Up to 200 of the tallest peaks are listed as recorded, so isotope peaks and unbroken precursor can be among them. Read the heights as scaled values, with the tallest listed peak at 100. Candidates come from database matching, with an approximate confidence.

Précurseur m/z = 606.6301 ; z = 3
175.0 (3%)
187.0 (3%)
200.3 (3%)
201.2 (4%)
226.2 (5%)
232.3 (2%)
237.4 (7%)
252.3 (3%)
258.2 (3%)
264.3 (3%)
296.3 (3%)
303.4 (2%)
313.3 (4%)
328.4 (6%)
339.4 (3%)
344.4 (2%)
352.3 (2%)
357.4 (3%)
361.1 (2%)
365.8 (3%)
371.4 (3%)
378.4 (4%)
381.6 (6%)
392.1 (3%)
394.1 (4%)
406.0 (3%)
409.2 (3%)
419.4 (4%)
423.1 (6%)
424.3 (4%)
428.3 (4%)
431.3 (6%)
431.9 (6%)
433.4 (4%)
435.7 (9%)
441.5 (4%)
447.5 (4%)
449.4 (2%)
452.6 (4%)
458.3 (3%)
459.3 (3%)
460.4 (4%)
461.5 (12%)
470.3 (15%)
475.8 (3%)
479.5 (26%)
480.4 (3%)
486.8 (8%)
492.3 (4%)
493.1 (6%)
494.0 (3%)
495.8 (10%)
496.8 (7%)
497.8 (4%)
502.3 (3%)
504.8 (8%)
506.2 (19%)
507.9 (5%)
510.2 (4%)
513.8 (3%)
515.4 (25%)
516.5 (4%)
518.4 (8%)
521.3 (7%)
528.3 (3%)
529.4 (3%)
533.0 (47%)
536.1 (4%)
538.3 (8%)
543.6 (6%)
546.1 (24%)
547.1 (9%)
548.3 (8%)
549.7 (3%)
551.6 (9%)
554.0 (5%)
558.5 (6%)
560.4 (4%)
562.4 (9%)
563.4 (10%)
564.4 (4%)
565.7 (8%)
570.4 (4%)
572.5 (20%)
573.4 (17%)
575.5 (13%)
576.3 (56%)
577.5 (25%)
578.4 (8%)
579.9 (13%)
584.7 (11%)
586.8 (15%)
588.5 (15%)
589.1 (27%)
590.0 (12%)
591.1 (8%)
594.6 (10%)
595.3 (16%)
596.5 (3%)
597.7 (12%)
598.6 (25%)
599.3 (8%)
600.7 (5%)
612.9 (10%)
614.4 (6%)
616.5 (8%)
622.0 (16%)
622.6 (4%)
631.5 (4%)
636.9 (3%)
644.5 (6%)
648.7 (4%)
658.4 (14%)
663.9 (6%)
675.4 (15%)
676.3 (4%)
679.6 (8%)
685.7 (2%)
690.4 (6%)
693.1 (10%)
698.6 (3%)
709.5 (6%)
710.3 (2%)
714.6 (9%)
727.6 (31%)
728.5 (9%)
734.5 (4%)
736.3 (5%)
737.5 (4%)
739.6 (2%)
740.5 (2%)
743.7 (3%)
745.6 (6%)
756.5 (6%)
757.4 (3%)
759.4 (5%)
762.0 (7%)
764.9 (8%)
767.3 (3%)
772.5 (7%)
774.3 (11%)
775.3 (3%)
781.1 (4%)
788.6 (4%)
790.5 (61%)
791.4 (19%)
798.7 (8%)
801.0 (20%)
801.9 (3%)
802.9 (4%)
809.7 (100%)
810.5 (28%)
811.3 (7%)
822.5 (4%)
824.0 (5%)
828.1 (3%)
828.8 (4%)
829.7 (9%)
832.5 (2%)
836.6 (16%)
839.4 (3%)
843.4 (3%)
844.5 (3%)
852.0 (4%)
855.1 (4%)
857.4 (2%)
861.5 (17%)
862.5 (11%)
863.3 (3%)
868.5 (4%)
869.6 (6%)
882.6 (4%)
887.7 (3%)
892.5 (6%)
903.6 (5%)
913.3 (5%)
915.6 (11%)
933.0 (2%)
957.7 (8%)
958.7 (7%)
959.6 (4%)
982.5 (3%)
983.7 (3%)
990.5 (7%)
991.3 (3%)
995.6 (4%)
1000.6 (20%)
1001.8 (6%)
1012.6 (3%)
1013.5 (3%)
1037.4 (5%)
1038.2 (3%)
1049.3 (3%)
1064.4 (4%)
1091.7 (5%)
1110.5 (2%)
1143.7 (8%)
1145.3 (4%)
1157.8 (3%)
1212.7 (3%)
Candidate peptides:
* AEADKVITEADVDNAEK 0.99
Modifications: none; Calculated mass: 1816.8691 Da; Precursor error: -0.3 ppm; Intensity explained: 33%; Residues whose order the peaks leave open: A1-E2, D4-K5, I7-T8, D13-E16
Peaks accounted for:
- 201.2: b2
- 470.3: b9-H2O^2+
- 479.5: b9^2+
- 495.8: y9^2+
- 515.4: b5
- 516.5: b5 isotope
- 563.4: b11-H2O^2+
- 572.5: b11^2+
- 576.3: y5
- 612.9: b12-H2O^2+
- 614.4: b6
- 622.0: b12^2+
- 658.4: y6-NH3
- 675.4: y6
- 676.3: y6 isotope
- 727.6: b7 or b14-H2O^2+
- 774.3: y14^2+
- 790.5: y7
- 791.4: y7 isotope
- 809.7: y15^2+
- 836.6: b16^2+
- 861.5: y8
- 862.5: y8 isotope
- 957.7: b9
- 990.5: y9
- 991.3: y9 isotope
- 1143.7: b11

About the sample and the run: The study's record names Bathymodiolus thermophilus and Bathymodiolus azoricus. Sample conditions: material: gill tissue. The protease here was trypsin. The fragment scans are low resolution (about ±0.5 m/z).